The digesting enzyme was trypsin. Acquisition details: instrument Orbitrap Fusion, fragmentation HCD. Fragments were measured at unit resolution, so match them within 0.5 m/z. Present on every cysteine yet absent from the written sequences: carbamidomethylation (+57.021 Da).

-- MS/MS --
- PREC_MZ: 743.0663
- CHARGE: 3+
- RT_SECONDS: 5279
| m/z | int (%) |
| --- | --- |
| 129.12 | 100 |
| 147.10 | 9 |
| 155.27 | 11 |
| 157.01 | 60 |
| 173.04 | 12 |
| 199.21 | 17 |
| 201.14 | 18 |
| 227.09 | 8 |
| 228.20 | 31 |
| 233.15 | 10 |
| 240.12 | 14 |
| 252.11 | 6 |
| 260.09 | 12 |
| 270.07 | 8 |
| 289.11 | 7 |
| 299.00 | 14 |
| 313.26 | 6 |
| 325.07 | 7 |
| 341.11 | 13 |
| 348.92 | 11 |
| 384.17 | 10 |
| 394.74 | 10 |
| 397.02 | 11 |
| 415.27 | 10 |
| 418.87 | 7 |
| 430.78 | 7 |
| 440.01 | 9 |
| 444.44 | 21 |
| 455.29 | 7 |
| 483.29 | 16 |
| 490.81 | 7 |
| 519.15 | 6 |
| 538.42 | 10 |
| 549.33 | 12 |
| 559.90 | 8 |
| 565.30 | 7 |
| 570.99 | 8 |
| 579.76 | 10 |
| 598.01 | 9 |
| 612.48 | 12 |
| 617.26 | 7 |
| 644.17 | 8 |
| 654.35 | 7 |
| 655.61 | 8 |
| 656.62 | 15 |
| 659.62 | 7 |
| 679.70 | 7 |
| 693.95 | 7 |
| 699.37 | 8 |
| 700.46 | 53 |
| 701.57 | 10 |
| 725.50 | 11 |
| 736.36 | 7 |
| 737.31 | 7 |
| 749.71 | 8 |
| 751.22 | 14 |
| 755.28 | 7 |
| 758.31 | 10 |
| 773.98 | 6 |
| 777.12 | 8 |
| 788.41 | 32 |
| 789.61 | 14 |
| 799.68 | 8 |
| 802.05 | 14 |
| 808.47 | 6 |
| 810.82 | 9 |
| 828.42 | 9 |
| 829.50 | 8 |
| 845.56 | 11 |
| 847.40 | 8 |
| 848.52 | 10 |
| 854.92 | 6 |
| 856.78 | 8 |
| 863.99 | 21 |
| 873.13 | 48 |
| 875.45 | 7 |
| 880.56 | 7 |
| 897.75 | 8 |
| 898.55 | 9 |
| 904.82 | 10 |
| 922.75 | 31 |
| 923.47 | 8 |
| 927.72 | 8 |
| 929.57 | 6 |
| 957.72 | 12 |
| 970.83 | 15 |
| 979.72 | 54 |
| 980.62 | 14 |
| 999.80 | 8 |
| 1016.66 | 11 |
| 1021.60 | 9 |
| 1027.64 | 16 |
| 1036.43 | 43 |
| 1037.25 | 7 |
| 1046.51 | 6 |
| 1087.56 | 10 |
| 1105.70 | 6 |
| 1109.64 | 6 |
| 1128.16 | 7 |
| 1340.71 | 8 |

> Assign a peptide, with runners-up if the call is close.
{"[Carbamyl]-ILNVEDTPSKAEVSGAEALLK": 0.90}

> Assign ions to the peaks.
147.10 -> y1 +K, 260.09 -> y2 +L, 644.17 -> y6, 788.41 -> y8 +SG, 394.74 -> y8++, 1016.66 -> y10 +EV, 1087.56 -> y11 +A, 700.46 -> y14++ +PSK, 751.22 -> y15++ +T, 808.47 -> y16++ +D, 873.13 -> y17++ +E, 922.75 -> y18++ +V, 979.72 -> y19++ +N, 1036.43 -> y20++ +L, 157.01 -> b1 +[Carbamyl]-I, 270.07 -> b2 +L, 384.17 -> b3 +N, 483.29 -> b4 +V, 612.48 -> b5 +E, 828.42 -> b7 +DT, 570.99 -> b10++ +PSK, 1340.71 -> b12 +AE, 252.11 -> b2-H2O, 455.29 -> a4, 699.37 -> a6, 129.12 -> a1 or y1-H2O, 444.44 -> y4 or y9++, 737.31 -> parent-H2O+++

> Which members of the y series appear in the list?
y1, y2, y6, y8, y10, y11, y14, y15, y16, y17, y18, y19 and y20.

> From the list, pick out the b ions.
b1, b2, b3, b4, b5, b7, b10 and b12.